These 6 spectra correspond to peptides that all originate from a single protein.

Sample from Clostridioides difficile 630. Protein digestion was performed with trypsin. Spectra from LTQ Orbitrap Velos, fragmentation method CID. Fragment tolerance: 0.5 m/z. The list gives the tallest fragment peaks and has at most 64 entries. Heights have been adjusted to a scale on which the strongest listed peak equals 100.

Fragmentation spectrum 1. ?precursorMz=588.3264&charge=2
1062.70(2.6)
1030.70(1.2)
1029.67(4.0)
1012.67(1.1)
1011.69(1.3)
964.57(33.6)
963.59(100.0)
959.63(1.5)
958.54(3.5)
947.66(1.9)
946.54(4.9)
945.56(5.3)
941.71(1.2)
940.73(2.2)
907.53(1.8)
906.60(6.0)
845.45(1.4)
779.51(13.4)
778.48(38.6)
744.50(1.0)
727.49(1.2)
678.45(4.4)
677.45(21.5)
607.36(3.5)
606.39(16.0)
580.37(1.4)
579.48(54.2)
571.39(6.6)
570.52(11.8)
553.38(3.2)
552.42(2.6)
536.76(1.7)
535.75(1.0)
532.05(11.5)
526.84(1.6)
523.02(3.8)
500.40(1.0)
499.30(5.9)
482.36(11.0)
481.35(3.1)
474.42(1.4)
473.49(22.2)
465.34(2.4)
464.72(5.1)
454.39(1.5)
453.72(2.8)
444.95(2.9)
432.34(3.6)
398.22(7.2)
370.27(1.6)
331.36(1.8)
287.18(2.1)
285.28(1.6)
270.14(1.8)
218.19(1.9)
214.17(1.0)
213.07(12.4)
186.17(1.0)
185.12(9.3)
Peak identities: 218.19 -> y2; 432.34 -> y4; 606.39 -> y5; 677.45 -> y6; 778.48 -> y7; 906.60 -> y8; 453.72 -> y8++; 963.59 -> y9; 1062.70 -> y10; 532.05 -> y10++; 213.07 -> b2; 398.22 -> b4; 499.30 -> b5; 570.52 -> b6; 845.45 -> b8; 958.54 -> b9; 1029.67 -> b10; 945.56 -> y9-H2O; 473.49 -> y9-H2O++; 481.35 -> b5-H2O; 552.42 -> b6-H2O; 553.38 -> b6-NH3; 185.12 -> a2; 482.36 -> b5-NH3 or y9++; 579.48 -> precursor-H2O++; 500.40 -> b5 isotope; 607.36 -> y5 isotope; 678.45 -> y6 isotope; 779.51 -> y7 isotope; 907.53 -> y8 isotope; 959.63 -> b9 isotope; 964.57 -> y9 isotope; 1030.70 -> b10 isotope
Leading candidate: IVGQTAC[Propionamide]TIAK
Confidence in the match: confident

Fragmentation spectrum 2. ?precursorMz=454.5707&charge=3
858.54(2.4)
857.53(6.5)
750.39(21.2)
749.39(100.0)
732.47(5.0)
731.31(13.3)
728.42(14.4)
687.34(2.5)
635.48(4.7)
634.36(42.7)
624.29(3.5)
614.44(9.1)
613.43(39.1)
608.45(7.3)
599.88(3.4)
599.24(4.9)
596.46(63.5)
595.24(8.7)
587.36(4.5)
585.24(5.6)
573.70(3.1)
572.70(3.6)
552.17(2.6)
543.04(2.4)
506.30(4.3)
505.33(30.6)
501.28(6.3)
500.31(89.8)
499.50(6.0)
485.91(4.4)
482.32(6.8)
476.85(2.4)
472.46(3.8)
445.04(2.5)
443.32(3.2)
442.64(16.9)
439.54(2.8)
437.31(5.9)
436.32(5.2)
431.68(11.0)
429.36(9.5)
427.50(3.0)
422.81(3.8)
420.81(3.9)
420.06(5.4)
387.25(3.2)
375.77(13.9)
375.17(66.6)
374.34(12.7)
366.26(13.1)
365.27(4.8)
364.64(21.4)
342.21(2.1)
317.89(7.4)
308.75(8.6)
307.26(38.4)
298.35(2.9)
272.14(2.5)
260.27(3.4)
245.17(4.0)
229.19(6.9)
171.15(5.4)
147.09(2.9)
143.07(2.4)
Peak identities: 147.09 -> y1; 260.27 -> y2; 374.34 -> y3; 505.33 -> y4; 634.36 -> y5; 749.39 -> y6; 375.17 -> y6++; 431.68 -> y7++; 596.46 -> y10++; 171.15 -> b2; 272.14 -> b3; 387.25 -> b4; 500.31 -> b5; 613.43 -> b6; 307.26 -> b6++; 728.42 -> b7; 364.64 -> b7++; 857.53 -> b8; 429.36 -> b8++; 366.26 -> y6-H2O++; 482.32 -> b5-H2O; 501.28 -> b5 isotope; 506.30 -> y4 isotope; 614.44 -> b6 isotope; 635.48 -> y5 isotope; 750.39 -> y6 isotope; 858.54 -> b8 isotope
Leading candidate: AVTDLLDEMNIK
Confidence in the match: confident

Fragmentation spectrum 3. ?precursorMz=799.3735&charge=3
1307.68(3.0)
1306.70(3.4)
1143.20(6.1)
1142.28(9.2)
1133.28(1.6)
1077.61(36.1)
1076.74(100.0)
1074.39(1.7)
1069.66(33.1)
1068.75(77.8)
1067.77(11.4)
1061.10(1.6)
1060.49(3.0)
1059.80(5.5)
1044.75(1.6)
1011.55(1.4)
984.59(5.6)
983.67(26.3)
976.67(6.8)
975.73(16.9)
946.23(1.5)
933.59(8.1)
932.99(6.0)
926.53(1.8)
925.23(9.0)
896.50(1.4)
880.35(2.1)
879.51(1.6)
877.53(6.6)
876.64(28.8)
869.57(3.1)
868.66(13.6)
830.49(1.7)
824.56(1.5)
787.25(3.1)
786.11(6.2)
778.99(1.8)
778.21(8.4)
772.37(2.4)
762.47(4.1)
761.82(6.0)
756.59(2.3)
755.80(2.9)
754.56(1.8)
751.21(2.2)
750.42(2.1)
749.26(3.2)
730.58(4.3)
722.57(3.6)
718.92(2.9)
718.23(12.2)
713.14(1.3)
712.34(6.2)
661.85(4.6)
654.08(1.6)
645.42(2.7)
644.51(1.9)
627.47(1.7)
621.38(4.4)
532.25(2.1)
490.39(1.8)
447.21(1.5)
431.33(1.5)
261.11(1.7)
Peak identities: 621.38 -> y5; 749.26 -> y6; 661.85 -> y11++; 730.58 -> y12++; 876.64 -> y14++; 932.99 -> y15++; 983.67 -> y16++; 1076.74 -> y17++; 718.23 -> y17+++; 1142.28 -> y18++; 761.82 -> y18+++; 532.25 -> b4; 645.42 -> b5; 1067.77 -> y17-H2O++
Leading candidate: IMWTLYEHPDVDFQDLAM[Oxidation]R
Confidence in the match: confident

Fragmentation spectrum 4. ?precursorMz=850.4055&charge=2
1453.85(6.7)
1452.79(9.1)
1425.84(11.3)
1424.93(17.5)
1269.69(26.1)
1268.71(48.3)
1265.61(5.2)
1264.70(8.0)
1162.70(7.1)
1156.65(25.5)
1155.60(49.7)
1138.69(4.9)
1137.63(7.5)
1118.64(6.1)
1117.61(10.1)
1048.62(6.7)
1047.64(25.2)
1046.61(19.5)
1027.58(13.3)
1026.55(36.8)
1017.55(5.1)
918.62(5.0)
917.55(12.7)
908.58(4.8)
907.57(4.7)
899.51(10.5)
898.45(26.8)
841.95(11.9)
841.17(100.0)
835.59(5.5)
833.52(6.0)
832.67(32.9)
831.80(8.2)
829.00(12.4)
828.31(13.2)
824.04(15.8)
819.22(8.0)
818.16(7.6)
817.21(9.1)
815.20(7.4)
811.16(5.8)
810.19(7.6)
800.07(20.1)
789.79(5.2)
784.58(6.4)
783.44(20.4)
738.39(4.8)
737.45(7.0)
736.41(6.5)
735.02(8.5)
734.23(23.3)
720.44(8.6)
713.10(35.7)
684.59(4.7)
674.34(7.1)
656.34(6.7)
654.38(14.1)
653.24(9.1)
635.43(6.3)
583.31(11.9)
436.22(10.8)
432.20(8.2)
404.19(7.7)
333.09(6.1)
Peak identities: 436.22 -> y4; 583.31 -> y5; 654.38 -> y6; 783.44 -> y7; 898.45 -> y8; 1026.55 -> y9; 1155.60 -> y10; 1268.71 -> y11; 684.59 -> y12++; 1424.93 -> y13; 713.10 -> y13++; 800.07 -> y14++; 333.09 -> b3; 432.20 -> b4; 674.34 -> b6; 917.55 -> b8; 1046.61 -> b9; 1117.61 -> b10; 1264.70 -> b11; 1452.79 -> b13; 1137.63 -> y10-H2O; 656.34 -> b6-H2O; 404.19 -> a4; 841.17 -> precursor-H2O++; 918.62 -> b8 isotope; 1027.58 -> y9 isotope; 1118.64 -> b10 isotope; 1138.69 -> y10-H2O isotope; 1156.65 -> y10 isotope; 1265.61 -> b11 isotope; 1269.69 -> y11 isotope; 1425.84 -> y13 isotope; 1453.85 -> b13 isotope
Leading candidate: TC[Propionamide]GVIEKDEAFGMTK
Confidence in the match: confident

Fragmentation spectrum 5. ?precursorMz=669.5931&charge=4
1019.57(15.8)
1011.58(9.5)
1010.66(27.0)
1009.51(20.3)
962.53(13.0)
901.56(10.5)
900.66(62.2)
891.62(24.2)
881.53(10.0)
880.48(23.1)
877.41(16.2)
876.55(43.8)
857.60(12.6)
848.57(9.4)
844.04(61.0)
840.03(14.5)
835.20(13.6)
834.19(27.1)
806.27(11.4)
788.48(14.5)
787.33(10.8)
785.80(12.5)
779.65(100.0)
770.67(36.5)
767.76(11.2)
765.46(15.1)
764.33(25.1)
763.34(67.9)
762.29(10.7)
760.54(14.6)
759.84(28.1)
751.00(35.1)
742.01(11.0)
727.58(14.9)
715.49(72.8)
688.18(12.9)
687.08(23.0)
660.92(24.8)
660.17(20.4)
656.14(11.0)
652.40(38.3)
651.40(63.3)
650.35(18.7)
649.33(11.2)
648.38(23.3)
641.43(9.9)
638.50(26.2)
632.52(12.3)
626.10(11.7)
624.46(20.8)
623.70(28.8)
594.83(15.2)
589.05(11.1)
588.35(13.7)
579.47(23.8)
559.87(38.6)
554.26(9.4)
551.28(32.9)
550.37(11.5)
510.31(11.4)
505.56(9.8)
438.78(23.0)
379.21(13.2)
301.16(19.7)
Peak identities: 648.38 -> y6; 763.34 -> y7; 876.55 -> y8; 687.08 -> y13++; 715.49 -> y14++; 751.00 -> y15++; 779.65 -> y16++; 857.60 -> y18++; 962.53 -> b10; 1019.57 -> b11; 510.31 -> b11++; 559.87 -> b12++; 588.35 -> b13++; 759.84 -> b17++; 844.04 -> b19++; 900.66 -> b20++; 649.33 -> y6 isotope; 764.33 -> y7 isotope; 877.41 -> y8 isotope
Leading candidate: SAYSSGKPAIGVGAGNTPAIIDDSADIK
Confidence in the match: confident

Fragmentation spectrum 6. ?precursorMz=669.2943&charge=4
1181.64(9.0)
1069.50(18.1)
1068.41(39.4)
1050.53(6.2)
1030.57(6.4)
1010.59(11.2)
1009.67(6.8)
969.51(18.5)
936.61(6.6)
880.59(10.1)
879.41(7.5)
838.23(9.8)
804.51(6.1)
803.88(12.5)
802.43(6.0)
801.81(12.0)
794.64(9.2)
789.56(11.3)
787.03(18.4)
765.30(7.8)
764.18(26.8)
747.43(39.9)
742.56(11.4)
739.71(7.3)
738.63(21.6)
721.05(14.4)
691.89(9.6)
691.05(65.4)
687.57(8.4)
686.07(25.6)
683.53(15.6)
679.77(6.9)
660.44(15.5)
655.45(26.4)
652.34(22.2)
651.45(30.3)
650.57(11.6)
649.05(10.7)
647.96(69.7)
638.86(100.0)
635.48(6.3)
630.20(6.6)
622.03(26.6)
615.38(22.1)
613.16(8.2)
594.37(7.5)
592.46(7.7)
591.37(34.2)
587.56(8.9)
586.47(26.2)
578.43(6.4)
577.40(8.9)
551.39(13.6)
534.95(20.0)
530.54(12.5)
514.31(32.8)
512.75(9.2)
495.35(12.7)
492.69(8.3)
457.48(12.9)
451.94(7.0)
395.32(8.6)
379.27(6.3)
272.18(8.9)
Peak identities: 272.18 -> y2; 457.48 -> y4; 514.31 -> y5; 615.38 -> y6; 789.56 -> y7; 395.32 -> y7++; 647.96 -> y11++; 683.53 -> y12++; 747.43 -> y13++; 803.88 -> y14++; 594.37 -> b5; 838.23 -> b7; 969.51 -> b8; 1068.41 -> b9; 1181.64 -> b10; 591.37 -> b10++; 655.45 -> b11++; 691.05 -> b12++; 879.41 -> b15++; 1030.57 -> b17++; 638.86 -> y11-H2O++; 1050.53 -> b9-H2O; 1069.50 -> b9 isotope
Leading candidate: FMDSIDEMVIQAFDDQC[Propionamide]TGANPR
Confidence in the match: confident

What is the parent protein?
Aldehyde-alcohol dehydrogenase (adhE1, Q184F6).

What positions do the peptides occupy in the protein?
TCGVIEKDEAFGMTK (90-104), SAYSSGKPAIGVGAGNTPAIIDDSADIK (204-231), IVGQTACTIAK (299-309), AVTDLLDEMNIK (502-513), IMWTLYEHPDVDFQDLAMR (558-576), FMDSIDEMVIQAFDDQCTGANPR (827-849).

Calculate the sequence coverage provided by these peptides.
The peptides cover 108 of the 867 residues, i.e. 12%.